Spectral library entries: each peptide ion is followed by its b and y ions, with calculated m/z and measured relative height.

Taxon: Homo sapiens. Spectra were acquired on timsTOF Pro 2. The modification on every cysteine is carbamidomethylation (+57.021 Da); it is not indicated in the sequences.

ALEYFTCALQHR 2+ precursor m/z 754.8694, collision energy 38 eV
<peaks>
185.128 -> I=49 <b2+>,
312.178 -> I=8 <y2+>,
314.171 -> I=62 <b3+>,
440.236 -> I=62 <y3+>,
477.234 -> I=41 <b4+>,
553.320 -> I=46 <y4+>,
624.303 -> I=40 <b5+>,
624.358 -> I=70 <y5+>,
784.388 -> I=53 <y6+>,
885.381 -> I=9 <b7+>,
885.436 -> I=8 <y7+>,
1032.504 -> I=100 <y8+>,
1069.502 -> I=8 <b9+>,
1195.568 -> I=48 <y9+>,
1324.610 -> I=31 <y10+>
</peaks>

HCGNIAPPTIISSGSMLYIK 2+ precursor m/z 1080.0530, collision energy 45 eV
<peaks>
298.097 -> I=89 <b2+>,
536.344 -> I=100 <y4+>,
582.245 -> I=69 <b5+>,
653.282 -> I=80 <b6+>,
1506.824 -> I=31 <y14+>
</peaks>

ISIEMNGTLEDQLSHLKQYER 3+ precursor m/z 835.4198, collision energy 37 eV
<peaks>
314.207 -> I=49 <b3+>,
443.250 -> I=59 <b4+>,
467.225 -> I=10 <y3+>,
530.780 -> I=50 <y8++>,
574.291 -> I=11 <b5+>,
587.322 -> I=25 <y9++>,
595.283 -> I=51 <y4+>,
651.352 -> I=11 <y10++>,
708.865 -> I=41 <y11++>,
723.378 -> I=28 <y5+>,
773.386 -> I=21 <y12++>,
829.928 -> I=10 <y13++>,
836.462 -> I=10 <y6+>,
846.403 -> I=11 <b8+>,
880.452 -> I=21 <y14++>,
908.963 -> I=57 <y15++>,
965.984 -> I=22 <y16++>,
973.521 -> I=10 <y7+>,
1019.517 -> I=11 <b18++>,
1031.505 -> I=100 <y17++>,
1088.529 -> I=35 <b10+>,
1096.026 -> I=39 <y18++>,
1152.568 -> I=69 <y19++>,
1173.637 -> I=21 <y9+>,
1196.084 -> I=20 <y20++>,
1301.696 -> I=50 <y10+>,
1658.850 -> I=25 <y13+>
</peaks>

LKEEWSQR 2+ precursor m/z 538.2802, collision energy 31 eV
<peaks>
390.210 -> I=60 <y3+>,
500.271 -> I=26 <b4+>,
576.289 -> I=50 <y4+>,
686.351 -> I=18 <b5+>,
705.331 -> I=34 <y5+>,
773.383 -> I=100 <b6+>,
834.374 -> I=56 <y6+>,
962.469 -> I=39 <y7+>
</peaks>

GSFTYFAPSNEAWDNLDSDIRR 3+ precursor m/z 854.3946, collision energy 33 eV
<peaks>
381.199 -> I=41 <y6++>,
393.177 -> I=100 <b4+>,
556.240 -> I=48 <b5+>,
703.309 -> I=13 <b6+>,
894.419 -> I=50 <y15++>,
929.938 -> I=52 <y16++>,
988.517 -> I=47 <y8+>,
1003.472 -> I=63 <y17++>,
1085.003 -> I=33 <y18++>,
1135.527 -> I=37 <y19++>
</peaks>